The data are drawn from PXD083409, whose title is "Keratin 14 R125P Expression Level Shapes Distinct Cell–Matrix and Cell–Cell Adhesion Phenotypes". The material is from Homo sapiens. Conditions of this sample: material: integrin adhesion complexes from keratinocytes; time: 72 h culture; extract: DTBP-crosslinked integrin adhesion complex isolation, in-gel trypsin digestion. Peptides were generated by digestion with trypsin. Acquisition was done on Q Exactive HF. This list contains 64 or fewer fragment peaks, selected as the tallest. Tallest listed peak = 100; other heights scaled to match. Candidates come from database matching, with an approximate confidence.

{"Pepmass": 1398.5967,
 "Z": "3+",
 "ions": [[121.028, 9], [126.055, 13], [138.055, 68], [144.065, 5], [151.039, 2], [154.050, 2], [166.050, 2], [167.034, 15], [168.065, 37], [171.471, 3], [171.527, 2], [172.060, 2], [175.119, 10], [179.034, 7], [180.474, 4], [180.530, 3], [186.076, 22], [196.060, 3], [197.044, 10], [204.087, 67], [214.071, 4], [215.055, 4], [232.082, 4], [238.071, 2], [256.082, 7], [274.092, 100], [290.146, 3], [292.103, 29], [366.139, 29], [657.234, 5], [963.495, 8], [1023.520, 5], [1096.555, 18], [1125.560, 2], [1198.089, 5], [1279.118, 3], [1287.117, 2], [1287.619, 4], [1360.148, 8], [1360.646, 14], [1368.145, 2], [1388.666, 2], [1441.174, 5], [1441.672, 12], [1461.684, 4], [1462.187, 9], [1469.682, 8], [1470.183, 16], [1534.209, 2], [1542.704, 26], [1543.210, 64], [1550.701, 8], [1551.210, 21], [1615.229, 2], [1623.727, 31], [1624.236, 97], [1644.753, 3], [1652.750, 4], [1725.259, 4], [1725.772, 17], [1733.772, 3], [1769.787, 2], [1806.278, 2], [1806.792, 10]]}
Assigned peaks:
138.055  HexNAc fragment
144.065  HexNAc fragment
168.065  HexNAc-2H2O
175.119  y1
186.076  HexNAc-H2O
204.087  HexNAc
274.092  NeuAc-H2O
290.146  y2
292.103  NeuAc
366.139  HexHexNAc
657.234  HexHexNAcNeuAc
1023.520  Y1(2+)
1096.555  Y1+Fuc(2+)
1198.089  Y2+Fuc(2+)
1287.117  Y4(2+)
1287.619  y12
1368.145  Y5(2+)
1388.666  y13
ID: LRN[Glycan:HexNAc4Hex5Fuc1NeuAc2]ATASLWSGPGLEDR (confidence 90%)
Error: -0.1 ppm | Intensity explained: 46% | Bond coverage: 4 of 16 | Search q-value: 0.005